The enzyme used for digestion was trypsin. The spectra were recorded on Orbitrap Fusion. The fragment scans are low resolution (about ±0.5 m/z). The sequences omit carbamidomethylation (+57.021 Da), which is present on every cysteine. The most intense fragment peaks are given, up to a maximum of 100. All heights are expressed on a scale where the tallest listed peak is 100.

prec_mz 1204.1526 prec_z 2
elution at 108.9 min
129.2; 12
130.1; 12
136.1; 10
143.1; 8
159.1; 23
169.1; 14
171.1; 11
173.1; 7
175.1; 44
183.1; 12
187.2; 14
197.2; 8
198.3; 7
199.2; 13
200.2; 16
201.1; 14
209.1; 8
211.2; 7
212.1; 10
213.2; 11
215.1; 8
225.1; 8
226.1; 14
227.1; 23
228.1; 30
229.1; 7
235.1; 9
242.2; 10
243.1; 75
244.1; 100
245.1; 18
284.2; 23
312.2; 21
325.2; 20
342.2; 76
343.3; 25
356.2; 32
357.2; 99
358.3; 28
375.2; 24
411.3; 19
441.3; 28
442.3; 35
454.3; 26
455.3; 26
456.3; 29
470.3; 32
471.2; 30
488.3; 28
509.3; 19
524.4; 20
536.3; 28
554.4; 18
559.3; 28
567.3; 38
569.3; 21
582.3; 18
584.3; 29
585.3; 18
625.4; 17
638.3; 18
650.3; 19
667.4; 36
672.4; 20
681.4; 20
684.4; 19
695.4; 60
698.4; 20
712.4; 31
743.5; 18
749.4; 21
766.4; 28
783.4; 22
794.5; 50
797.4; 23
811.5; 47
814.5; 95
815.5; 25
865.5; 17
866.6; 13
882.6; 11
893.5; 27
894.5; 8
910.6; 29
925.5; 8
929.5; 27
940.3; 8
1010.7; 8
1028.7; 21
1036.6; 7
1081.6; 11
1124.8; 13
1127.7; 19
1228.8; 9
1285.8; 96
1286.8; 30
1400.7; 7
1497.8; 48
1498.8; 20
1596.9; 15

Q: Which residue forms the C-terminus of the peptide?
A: The residue is arginine (R).

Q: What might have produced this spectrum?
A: WGLINQVVPDGTVVDAALALAER
Match confidence: 0.99

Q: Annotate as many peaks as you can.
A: y1 at 175.1 | b2-H2O at 226.1 | b2 at 244.1 | b3 at 357.2 | b3 isotope at 358.3 | y3 at 375.2 | a4 at 442.3 | b4 at 470.3 | y4 at 488.3 | y5 at 559.3 | b5-NH3 at 567.3 | b5 at 584.3 | y6 at 672.4 | a6 at 684.4 | b6-NH3 at 695.4 | b6 at 712.4 | y7 at 743.5 | y15(2+) at 749.4 | a7 at 783.4 | b7-NH3 at 794.5 | b7 at 811.5 | y8 at 814.5 | y8 isotope at 815.5 | a8 at 882.6 | b8-NH3 at 893.5 | b8-NH3 isotope at 894.5 | b8 at 910.6 | y9 at 929.5 | y10-H2O at 1010.7 | y10 at 1028.7 | y11 at 1127.7 | y12 at 1228.8 | y13 at 1285.8 | y13 isotope at 1286.8 | y14 at 1400.7 | y15 at 1497.8 | y15 isotope at 1498.8 | y16 at 1596.9

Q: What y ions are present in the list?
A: y1, y3, y4, y5, y6, y7, y8, y9, y10, y11, y12, y13, y14, y15 and y16.